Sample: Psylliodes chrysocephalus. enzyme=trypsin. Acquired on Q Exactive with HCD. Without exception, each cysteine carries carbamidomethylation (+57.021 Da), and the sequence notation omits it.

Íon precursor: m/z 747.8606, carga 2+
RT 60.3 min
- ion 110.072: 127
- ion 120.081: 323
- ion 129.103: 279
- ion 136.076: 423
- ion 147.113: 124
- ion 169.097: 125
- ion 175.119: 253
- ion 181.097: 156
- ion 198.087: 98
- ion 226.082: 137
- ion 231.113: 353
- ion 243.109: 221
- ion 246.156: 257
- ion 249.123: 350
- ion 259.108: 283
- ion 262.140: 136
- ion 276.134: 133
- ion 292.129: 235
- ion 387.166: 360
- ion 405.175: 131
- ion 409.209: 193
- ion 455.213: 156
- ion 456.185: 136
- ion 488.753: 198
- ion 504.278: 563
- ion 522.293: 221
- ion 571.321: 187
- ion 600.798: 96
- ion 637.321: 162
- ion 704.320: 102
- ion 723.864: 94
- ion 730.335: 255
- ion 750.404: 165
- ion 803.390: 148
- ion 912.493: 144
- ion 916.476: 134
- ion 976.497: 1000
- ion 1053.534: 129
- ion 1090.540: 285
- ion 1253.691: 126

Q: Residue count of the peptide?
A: The peptide is 12 residues long.

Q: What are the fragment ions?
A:
- 120.081: imm. F
- 129.103: y1-H2O+
- 147.113: y1+
- 243.109: internal QN
- 249.123: a2+
- 259.108: b2-H2O+
- 262.140: y2+
- 276.134: internal FQ
- 387.166: b3-H2O+
- 405.175: b3+
- 409.209: y3+
- 455.213: internal PELD
- 488.753: y8++
- 504.278: y4-H2O+
- 522.293: y4+
- 600.798: y10-H2O++
- 637.321: y5+
- 750.404: y6+
- 976.497: y8+
- 1090.540: y9+

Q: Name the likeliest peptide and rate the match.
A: EFQNPELDLFDK, very strong, 99%

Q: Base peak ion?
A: The annotation at m/z 976.497 is y8+, which stands for the last 8 residues (PELDLFDK), charge 1+.

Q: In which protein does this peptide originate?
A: Disease resistance R13L4/SHOC-2-like LRR domain-containing protein (PSYICH_LOCUS2098, A0A9P0CJR2), residues 13 to 24.